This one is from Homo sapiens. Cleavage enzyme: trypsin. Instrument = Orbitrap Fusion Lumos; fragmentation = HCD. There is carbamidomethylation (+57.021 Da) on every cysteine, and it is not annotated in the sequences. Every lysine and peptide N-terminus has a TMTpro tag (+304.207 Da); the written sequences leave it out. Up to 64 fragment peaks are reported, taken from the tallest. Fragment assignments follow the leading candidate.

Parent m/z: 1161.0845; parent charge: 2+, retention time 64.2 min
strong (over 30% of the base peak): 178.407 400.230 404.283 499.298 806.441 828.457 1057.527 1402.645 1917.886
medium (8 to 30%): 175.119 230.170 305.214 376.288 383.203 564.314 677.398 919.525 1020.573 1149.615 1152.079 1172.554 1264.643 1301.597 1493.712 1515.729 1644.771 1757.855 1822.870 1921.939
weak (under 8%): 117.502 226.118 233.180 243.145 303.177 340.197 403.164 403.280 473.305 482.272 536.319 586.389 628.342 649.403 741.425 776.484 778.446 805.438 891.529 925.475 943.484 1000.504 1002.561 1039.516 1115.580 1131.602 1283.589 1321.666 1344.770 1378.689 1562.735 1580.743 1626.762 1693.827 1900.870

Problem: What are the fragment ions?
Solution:
1057.53: y11
828.46: y8
404.28: b1
400.23: y4
806.44: b4
1402.65: y14
499.30: y5
1917.89: y18
1515.73: y15
919.53: b5
1264.64: b8
564.31: b2
376.29: a1
383.20: y4-NH3
1172.55: y12
1644.77: y16
677.40: b3
1493.71: b11
305.21: tag ion
1152.08: parent-H2O++
1301.60: y13
1020.57: b6
1822.87: b14
1757.86: y17
175.12: y1
1921.94: b15
1149.62: b7
649.40: a3
628.34: y6
778.45: a4
1580.74: b12
1626.76: y16-H2O
741.43: y7
1900.87: y18-NH3
943.48: y9
891.53: a5
536.32: a2
403.16: internal-CLE
1000.50: y10
1693.83: b13
1131.60: b7-H2O
1283.59: y13-H2O
1321.67: b9
1378.69: b10
226.12: internal-PGA
925.48: y9-H2O
1562.74: b12-H2O
482.27: y5-NH3
1039.52: y11-H2O
1002.56: b6-H2O
303.18: y3

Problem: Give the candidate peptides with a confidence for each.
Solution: VCLEITEDGGDSIEVPGAR - 99%

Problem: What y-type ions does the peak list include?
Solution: y1, y3, y4, y5, y6, y7, y8, y9, y10, y11, y12, y13, y14, y15, y16, y17 and y18.

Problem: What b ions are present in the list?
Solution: b1, b2, b3, b4, b5, b6, b7, b8, b9, b10, b11, b12, b13, b14 and b15.